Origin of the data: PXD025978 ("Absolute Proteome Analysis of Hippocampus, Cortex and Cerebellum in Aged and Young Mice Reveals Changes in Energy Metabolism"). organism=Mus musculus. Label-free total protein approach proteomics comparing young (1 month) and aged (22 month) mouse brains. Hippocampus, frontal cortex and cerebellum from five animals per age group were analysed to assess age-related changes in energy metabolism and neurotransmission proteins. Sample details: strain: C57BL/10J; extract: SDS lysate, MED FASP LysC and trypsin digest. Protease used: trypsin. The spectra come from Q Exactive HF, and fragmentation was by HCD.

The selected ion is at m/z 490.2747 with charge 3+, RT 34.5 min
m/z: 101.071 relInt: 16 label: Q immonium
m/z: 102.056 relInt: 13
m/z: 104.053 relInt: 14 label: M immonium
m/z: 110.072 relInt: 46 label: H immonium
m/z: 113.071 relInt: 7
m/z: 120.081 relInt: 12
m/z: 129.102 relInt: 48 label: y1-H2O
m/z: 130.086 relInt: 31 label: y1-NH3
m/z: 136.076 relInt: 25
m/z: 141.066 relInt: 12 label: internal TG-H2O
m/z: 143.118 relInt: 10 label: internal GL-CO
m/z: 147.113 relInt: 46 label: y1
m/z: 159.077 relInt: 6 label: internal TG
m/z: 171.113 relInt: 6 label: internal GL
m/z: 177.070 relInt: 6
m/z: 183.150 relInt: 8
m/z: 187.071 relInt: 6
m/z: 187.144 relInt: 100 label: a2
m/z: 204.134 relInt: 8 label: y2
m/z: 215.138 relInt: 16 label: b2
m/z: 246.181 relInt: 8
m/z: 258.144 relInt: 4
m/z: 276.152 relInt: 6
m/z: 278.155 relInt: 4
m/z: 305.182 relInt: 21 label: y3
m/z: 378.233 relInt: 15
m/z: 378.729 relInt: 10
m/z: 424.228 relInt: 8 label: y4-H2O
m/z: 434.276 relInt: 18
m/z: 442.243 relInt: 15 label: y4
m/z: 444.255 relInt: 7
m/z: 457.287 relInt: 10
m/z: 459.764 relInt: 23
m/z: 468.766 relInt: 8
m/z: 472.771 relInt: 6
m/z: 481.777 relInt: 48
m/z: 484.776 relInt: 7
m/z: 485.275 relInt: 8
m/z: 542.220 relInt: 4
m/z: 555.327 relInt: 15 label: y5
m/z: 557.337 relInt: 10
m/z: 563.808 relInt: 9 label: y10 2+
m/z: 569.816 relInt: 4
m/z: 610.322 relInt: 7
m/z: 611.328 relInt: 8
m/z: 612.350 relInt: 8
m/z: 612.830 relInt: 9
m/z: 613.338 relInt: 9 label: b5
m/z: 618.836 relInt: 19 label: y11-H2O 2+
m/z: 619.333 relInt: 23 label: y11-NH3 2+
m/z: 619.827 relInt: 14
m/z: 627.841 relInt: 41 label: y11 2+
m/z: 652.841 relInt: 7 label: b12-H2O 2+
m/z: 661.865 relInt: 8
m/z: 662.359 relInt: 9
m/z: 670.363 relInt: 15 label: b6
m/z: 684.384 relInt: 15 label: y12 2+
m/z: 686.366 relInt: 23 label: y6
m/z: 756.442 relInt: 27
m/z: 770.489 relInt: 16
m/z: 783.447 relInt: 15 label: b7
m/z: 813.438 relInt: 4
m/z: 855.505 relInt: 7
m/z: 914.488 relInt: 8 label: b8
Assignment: TLQRNGLMLHTGK, 0.99
Calculated monoisotopic mass: 1467.7980 Da; Precursor error: +2.9 ppm; Intensity explained: 61%; Cleavages seen: 11 of 12; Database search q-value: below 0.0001; Precursor neutral mass: 1467.802 Da